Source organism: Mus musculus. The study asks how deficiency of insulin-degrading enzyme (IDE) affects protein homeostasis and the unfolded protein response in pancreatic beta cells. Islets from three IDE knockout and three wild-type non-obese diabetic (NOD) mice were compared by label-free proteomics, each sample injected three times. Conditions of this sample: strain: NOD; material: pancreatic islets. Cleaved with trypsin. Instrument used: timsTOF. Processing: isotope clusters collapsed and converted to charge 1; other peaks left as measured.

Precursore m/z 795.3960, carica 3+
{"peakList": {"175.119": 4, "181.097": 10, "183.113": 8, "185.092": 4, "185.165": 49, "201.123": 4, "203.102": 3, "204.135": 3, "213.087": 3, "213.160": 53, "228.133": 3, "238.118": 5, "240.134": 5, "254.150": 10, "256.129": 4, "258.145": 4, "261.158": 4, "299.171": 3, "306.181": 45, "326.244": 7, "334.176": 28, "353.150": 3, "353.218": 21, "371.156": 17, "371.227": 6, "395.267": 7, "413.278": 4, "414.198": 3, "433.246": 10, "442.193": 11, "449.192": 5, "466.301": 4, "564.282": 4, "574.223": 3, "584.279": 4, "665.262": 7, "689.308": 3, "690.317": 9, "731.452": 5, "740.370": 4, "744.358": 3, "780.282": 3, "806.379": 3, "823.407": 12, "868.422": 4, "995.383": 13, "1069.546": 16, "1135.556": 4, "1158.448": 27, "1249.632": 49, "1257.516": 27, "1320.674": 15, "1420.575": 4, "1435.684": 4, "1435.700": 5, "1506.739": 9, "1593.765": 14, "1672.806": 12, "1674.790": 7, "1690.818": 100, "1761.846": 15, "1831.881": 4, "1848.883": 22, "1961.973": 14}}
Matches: unknown